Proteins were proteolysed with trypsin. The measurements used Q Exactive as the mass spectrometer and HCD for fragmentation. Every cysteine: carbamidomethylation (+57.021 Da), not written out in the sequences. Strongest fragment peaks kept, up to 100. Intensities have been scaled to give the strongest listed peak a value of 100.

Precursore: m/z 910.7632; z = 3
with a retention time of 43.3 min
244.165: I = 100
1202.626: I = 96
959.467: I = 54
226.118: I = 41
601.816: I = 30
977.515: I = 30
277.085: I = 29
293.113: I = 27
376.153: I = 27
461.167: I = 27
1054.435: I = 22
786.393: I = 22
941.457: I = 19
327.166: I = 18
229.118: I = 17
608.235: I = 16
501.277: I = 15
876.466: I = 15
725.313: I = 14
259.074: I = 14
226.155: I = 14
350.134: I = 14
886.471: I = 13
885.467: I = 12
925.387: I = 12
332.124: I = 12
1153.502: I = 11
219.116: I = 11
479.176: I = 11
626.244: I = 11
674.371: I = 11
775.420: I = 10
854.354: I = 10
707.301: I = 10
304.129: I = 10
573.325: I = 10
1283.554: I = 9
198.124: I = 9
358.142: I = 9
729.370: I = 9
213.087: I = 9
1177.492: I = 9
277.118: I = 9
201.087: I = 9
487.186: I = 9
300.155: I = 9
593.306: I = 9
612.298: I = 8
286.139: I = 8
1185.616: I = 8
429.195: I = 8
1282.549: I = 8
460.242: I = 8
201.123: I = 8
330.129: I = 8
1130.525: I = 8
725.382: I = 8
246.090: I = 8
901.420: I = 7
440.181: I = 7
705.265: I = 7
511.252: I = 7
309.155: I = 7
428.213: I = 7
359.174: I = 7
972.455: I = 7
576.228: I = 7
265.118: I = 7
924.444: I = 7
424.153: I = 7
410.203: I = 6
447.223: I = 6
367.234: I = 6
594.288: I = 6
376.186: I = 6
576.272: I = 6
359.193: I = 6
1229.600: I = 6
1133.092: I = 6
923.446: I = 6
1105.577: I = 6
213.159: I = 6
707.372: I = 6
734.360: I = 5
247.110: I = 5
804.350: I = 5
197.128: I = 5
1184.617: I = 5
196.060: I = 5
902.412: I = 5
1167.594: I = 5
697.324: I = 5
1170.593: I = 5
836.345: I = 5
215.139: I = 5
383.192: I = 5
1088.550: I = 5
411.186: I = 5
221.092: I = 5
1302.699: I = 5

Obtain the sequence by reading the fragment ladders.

The 3+ precursor at m/z 910.7632 corresponds to a neutral mass of 2729.268 Da.

y ladder as read from the C-terminus, with water plus a proton (19.018) as the base:
y2 244.165: +225.147 = a gap consistent with K + P
y3 359.193: +115.028 = D
y4 460.242: +101.049 = T
y5 573.325: +113.083 = L/I
y6 674.371: +101.046 = T
y7 775.420: +101.049 = T
y8 876.466: +101.046 = T
y9 977.515: +101.049 = T
y10 1105.577: +128.062 = Q
y11 1202.626: +97.049 = P
What is left from the last y ion to MH+: 1527.65 = a stretch that the mass alone does not identify

Start at 1.007 (a proton) and follow the b series from the N-terminus:
b ion 350.134: +349.127 = a gap consistent with W + Y
b ion 479.176: +129.042 = E
b ion 626.244: +147.068 = F
b ion 725.313: +99.069 = V
b ion 854.354: +129.041 = E
b ion 925.387: +71.033 = A
b ion 1054.435: +129.048 = E
b ion 1153.502: +99.067 = V
b ion 1282.549: +129.047 = E

Between the cleavages of b 1282.549 and y 1202.626, by the precursor mass: 246.11 = a gap consistent with M(+15.99) + V

Sequence with mass gaps: <349.127>EFVEAEVE<246.11>PQTTTTLTD<225.147>. I and L are not distinguished.

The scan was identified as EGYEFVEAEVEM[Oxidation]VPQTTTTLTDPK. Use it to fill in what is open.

EGY accounts for the 349.127 gap (calc. 349.127).
M[Oxidation]V accounts for the 246.11 gap (calc. 246.104).
PK accounts for the 225.147 gap (calc. 225.148).
Whole peptide: calculated 2729.263 Da, measured 2729.268.

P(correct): 0.99
Explained peaks: {"internal-VP": 197.128, "internal-PQ-CO": 198.124, "internal-EA": 201.087, "internal-VE-CO": 201.123, "internal-DP": 213.087, "internal-TL": 215.139, "internal-M[Oxidation]V-CO": 219.116, "internal-GY": 221.092, "internal-PQ": 226.118, "y2-H2O": 226.155, "internal-VE": 229.118, "y2": 244.165, "internal-M[Oxidation]V": 247.110, "internal-EM[Oxidation]-H2O": 259.074, "internal-YE-CO": 265.118, "internal-EM[Oxidation]": 277.085, "internal-EF": 277.118, "internal-YE": 293.113, "internal-VEA": 300.155, "internal-PQT-H2O": 309.155, "internal-PQT": 327.166, "internal-EAE": 330.129, "b3-H2O": 332.124, "b3": 350.134, "internal-VEM[Oxidation]-H2O": 358.142, "y3": 359.193, "internal-VEM[Oxidation]": 376.153, "internal-EFV": 376.186, "internal-PQTT": 428.213, "internal-VEAE": 429.195, "internal-YEF": 440.181, "internal-FVEA": 447.223, "y4": 460.242, "b4-H2O": 461.167, "b4": 479.176, "y5": 573.325, "y11-NH3++": 593.306, "y11++": 601.816, "b5-H2O": 608.235, "b5": 626.244, "y6": 674.371, "b6-H2O": 707.301, "b6": 725.313, "y7": 775.420, "b7-H2O": 836.345, "b7": 854.354, "y8": 876.466, "b8": 925.387, "y9": 977.515, "b9": 1054.435, "y10-NH3": 1088.550, "y10": 1105.577, "b10": 1153.502, "y11-H2O": 1184.617, "y11": 1202.626, "b11": 1282.549, "b11 iso1": 1283.554}